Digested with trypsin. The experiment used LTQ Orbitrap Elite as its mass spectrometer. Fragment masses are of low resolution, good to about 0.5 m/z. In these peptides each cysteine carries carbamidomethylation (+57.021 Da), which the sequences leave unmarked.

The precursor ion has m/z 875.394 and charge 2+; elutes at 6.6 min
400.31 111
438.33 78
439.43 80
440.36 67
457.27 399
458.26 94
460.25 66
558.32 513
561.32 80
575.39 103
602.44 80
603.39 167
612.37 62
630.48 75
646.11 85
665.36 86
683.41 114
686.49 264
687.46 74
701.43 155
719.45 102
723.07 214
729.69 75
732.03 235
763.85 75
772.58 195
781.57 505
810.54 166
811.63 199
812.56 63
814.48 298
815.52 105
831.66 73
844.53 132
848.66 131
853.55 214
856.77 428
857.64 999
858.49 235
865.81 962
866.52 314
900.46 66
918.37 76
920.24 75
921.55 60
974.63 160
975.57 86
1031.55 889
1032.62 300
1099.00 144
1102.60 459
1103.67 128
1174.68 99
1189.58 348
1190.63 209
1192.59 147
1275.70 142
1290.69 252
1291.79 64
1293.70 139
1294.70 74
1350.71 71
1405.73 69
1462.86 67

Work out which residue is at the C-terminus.
It is arginine (R).

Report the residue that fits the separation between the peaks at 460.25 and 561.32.
Observed 101.07, residue mass 101.05, matched to threonine (T).

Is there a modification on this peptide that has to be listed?
No, none to report.

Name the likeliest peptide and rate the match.
STVGDTSAGCQQTGPQR
Reliability: very high
Could also be: nothing close

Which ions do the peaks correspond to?
y9: 1031.55
y5: 558.32
y15²⁺: 781.57
y10: 1102.60
y4: 457.27
y11: 1189.58
precursor-H2O²⁺: 866.52
y9 iso1: 1032.62
y7: 814.48
y6: 686.49
y12: 1290.69
y14²⁺: 732.03
y14-H2O²⁺: 723.07
y11 iso1: 1190.63
y15-H2O²⁺: 772.58
y8: 974.63
b8-H2O: 701.43
b12: 1192.59
b13: 1293.70
y10 iso1: 1103.67
y3: 400.31
y7 iso1: 815.52
b8: 719.45
y4 iso1: 458.26
y8 iso1: 975.57
y12²⁺: 646.11
b6: 561.32
b10-H2O: 918.37
b7-H2O: 630.48
b13 iso1: 1294.70
y6 iso1: 687.46
b14: 1350.71
y13: 1405.73
b5: 460.25
y12 iso1: 1291.79

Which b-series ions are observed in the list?
b5, b6, b8, b12, b13 and b14.

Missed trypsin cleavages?
No, none.